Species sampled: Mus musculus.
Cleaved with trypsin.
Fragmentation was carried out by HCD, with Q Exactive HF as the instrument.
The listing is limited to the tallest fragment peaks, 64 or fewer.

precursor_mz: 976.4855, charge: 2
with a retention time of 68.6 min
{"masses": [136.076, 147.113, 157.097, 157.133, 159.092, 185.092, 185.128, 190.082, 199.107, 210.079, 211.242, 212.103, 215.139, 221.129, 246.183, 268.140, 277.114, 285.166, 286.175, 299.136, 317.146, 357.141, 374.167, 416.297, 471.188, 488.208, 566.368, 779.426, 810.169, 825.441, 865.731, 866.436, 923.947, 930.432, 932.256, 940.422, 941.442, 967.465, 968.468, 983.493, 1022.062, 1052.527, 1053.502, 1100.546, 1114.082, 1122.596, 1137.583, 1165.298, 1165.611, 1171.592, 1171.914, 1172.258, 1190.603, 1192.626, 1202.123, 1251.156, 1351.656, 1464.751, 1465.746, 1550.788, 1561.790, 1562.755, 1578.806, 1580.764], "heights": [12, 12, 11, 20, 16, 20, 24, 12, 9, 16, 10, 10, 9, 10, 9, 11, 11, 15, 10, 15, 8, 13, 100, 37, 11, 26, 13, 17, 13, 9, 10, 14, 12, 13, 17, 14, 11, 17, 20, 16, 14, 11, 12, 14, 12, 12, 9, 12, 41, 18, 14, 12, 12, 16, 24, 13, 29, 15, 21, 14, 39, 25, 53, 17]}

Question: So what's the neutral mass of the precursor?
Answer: 1950.956 Da, from (m/z − 1.00728) × 2.

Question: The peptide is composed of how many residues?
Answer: 18 residues.

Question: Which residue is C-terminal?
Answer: Glycine, symbol G.

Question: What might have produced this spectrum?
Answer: QRPGQGLEWIGEINPSNG 99%

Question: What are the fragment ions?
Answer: y4 = 374.167, b14 = 1578.806, b10 = 1165.611, b14-NH3 = 1561.790, b12 = 1351.656, y5 = 488.208, b13 13C = 1465.746, precursor-H2O^2 = 967.465, imm(W) = 159.092, b2 = 285.166, int NPS = 299.136, b13 = 1464.751, b8 = 866.436, y4-NH3 = 357.141, y2 = 190.082, b9 = 1052.527, y3 = 277.114, b2-NH3 = 268.140, y5-NH3 = 471.188